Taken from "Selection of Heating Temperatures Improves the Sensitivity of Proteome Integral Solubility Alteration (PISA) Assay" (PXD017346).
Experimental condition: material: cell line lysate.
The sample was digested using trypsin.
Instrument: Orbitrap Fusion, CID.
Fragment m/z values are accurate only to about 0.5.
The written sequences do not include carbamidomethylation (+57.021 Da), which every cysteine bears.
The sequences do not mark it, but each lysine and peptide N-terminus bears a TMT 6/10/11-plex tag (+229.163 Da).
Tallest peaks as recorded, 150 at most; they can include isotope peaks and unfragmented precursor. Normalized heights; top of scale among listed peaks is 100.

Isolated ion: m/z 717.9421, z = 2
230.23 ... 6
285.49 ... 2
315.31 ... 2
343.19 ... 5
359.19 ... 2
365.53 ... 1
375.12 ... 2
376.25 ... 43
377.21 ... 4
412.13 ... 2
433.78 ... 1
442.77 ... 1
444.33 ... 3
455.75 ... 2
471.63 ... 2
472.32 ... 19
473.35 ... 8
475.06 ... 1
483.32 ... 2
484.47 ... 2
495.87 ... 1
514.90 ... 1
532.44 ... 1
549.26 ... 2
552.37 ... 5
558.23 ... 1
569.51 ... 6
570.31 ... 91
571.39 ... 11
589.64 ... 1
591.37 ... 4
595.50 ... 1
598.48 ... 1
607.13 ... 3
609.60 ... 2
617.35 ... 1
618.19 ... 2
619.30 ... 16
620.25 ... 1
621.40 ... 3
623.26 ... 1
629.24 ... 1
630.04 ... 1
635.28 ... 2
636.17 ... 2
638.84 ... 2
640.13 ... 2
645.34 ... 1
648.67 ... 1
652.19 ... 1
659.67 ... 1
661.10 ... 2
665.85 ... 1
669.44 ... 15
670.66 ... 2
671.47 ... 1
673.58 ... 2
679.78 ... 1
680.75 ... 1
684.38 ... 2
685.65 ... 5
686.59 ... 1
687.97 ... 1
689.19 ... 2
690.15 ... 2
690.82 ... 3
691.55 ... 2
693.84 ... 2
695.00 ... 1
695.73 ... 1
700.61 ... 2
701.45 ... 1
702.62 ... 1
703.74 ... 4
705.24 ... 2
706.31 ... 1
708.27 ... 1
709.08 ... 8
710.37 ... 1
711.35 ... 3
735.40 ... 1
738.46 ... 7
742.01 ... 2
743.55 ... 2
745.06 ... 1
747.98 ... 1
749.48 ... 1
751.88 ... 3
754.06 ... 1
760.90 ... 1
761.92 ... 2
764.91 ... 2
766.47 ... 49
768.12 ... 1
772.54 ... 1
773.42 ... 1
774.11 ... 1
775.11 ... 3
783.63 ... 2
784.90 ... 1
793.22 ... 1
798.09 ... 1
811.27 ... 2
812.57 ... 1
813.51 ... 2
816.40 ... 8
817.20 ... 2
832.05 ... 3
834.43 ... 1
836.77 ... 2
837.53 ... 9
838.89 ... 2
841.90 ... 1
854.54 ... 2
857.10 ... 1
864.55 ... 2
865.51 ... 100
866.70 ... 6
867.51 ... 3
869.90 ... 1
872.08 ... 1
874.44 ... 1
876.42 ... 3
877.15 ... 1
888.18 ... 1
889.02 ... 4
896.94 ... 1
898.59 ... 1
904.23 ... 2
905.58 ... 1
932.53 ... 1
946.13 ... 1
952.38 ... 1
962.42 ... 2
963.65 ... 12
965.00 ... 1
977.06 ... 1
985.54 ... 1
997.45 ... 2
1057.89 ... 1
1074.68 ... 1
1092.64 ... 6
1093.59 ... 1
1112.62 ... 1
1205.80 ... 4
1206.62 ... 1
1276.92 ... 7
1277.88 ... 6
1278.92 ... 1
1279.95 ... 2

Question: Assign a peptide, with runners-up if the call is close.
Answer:
- LEFFVPPK: 99%

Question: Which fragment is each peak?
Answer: 376.25 (y1); 473.35 (y2); 570.31 (y3); 669.44 (y4); 963.65 (y6); 1092.64 (y7); 343.19 (b1); 472.32 (b2); 619.30 (b3); 766.47 (b4); 865.51 (b5); 552.37 (y3-18); 315.31 (a1); 444.33 (a2); 591.37 (a3); 738.46 (a4); 837.53 (a5); 709.08 (prec-18^2); 377.21 (y1 M+1); 571.39 (y3 M+1); 620.25 (b3 M+1); 866.70 (b5 M+1); 1093.59 (y7 M+1)

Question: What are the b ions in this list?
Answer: b1, b2, b3, b4 and b5.

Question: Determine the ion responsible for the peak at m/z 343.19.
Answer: mz=343.19; ion=b1; description=the first residue (L), charge 1+